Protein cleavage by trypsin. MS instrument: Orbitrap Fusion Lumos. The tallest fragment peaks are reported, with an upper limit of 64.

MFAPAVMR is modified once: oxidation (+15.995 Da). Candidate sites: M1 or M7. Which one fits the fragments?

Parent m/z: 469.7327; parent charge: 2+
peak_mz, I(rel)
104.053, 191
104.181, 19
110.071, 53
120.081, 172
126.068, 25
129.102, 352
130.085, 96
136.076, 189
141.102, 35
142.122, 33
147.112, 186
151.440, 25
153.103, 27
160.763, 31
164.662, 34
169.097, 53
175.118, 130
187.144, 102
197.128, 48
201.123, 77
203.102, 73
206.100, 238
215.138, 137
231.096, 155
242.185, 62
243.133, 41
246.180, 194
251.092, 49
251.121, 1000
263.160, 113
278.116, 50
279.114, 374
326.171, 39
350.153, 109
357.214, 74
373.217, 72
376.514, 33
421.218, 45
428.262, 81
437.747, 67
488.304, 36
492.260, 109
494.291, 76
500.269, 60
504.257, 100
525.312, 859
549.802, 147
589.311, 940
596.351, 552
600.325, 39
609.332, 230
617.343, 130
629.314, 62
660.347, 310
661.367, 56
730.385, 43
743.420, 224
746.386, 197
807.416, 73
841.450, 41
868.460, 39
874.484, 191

What is seen for b2 at 279.114, y5 at 589.311 and y6 at 660.347 fits M7 and does not fit M1. The modification is on M7: MFAPAVM(ox)R.

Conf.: 99%
Ion assignments: y1 +R = 175.118, y3 +VM(ox) = 421.218, y4 +A = 492.260, y5 +P = 589.311, y6 +A = 660.347, y7 +F = 807.416, b2 +MF = 279.114, b3 +A = 350.153, y4-CH4SO = 428.262, y5-CH4SO = 525.312, y6-CH4SO = 596.351, y7-CH4SO = 743.420, a2 = 251.121, M immonium = 104.053, F immonium = 120.081